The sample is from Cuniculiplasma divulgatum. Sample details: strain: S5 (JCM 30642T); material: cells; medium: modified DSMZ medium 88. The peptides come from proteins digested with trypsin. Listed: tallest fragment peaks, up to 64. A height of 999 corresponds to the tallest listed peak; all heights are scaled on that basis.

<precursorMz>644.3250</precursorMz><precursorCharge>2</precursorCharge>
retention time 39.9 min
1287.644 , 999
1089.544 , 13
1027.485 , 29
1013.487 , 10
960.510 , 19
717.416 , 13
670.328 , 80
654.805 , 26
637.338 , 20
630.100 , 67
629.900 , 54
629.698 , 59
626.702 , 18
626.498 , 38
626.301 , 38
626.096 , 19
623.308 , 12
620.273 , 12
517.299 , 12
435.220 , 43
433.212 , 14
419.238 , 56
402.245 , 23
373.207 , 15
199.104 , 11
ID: TPENESIEIQK - fairly high, 90%
Mods: none
Elemental formula: C54H90N14O22
Calculated monoisotopic mass: 1286.6354 Da
Intensity explained: 63%
Bond coverage: 5 of 10
Protein match: Aminopeptidase specific for acidic amino acids (CPM_0400, A0A1N5T150)
Location: 59-69
Protein's organism: Cuniculiplasma divulgatum
Measured neutral mass: 1286.635 Da
Identified fragments: 199.10 is b2, 517.30 is y4, 717.42 is y6, 960.51 is y8, 1013.49 is b9, 1089.54 is y9, 1287.64 is prec